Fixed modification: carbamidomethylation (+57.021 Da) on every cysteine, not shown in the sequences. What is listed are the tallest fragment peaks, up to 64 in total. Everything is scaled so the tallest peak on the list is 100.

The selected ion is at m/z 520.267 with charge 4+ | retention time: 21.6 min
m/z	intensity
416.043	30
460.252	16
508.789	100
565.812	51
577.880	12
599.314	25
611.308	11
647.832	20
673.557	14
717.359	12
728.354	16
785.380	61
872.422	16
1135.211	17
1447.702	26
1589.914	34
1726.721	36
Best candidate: ERVVDEGYNPSYGARPLR - 90%
Modified residues: none | Monoisotopic mass: 2077.0341 Da | Share of listed intensity explained: 54% | Bond coverage: 6 of 17 | Precursor neutral mass: 2077.039 Da | Stretches of unproven order: E1-D5, S11-R18
Matched peaks:
- y(8)^2+, 460.252
- y(9)^2+, 508.789
- y(10)^2+, 565.812
- b(5), 599.314
- b(6), 728.354
- b(7), 785.380

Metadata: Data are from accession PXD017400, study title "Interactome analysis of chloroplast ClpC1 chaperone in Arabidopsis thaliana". Sample organism: Arabidopsis thaliana. Recorded for this sample: material: rosette leaf, StrepTactin affinity eluate. The proteins had been digested by trypsin. Source instrument: Q Exactive.